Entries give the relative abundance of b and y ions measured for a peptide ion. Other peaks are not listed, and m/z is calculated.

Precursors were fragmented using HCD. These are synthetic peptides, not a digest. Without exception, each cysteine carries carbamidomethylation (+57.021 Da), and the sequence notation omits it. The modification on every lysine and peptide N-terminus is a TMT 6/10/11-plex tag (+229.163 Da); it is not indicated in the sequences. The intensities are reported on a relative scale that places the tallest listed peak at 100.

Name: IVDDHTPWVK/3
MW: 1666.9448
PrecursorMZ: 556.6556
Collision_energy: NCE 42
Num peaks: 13
343.2543 23 b1
376.2757 58 y1
379.7418 4 y4²⁺
405.2214 15 b5²⁺
442.3227 9 b2
455.7452 6 b6²⁺
475.3441 60 y2
557.3496 31 b3
661.4235 30 y3
672.3766 100 b4
758.4763 29 y4
809.4355 6 b5
910.4832 1 b6

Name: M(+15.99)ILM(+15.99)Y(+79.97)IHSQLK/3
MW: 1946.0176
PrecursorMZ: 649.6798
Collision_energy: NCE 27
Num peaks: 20
376.2757 48 y1
377.2056 7 b1
421.2583 75 y5²⁺
477.8003 4 y6²⁺
489.3598 46 y2
490.2897 10 b2
599.3152 9 y7²⁺
603.3737 7 b3
617.4184 25 y3
665.8105 32 b8²⁺
672.8329 7 y8²⁺
704.4504 100 y4
729.3749 11 y9²⁺
729.8398 26 b9²⁺
750.4091 8 b4
785.9169 8 y10²⁺
786.3818 16 b10²⁺
841.5093 21 y5
993.4388 11 b5
1106.5228 14 b6

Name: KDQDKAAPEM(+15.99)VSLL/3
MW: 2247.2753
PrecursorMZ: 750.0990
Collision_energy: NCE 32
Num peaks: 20
132.1019 6 y1
245.1860 20 y2
294.2177 3 b1²⁺
332.2180 3 y3
351.7312 44 b2²⁺
415.7604 3 b3²⁺
473.2739 26 b4²⁺
587.4281 6 b1
651.9029 11 b5²⁺
687.4214 33 b6²⁺
702.4550 9 b2
722.9400 100 b7²⁺
804.4172 6 y7
831.4345 1 y13²⁺
835.9877 41 b9²⁺
909.5054 34 b10²⁺
945.5406 16 b4
959.0396 11 b11²⁺
1002.5556 17 b12²⁺
1059.0977 3 b13²⁺

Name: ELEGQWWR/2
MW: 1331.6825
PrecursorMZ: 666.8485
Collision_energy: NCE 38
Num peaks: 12
175.1190 100 y1
359.2128 75 b1
361.1983 25 y2
472.2969 33 b2
547.2776 11 y3
601.3395 47 b3
658.3609 39 b4
732.3576 50 y5
786.4195 97 b5
861.4002 14 y6
972.4988 25 b6
974.4843 31 y7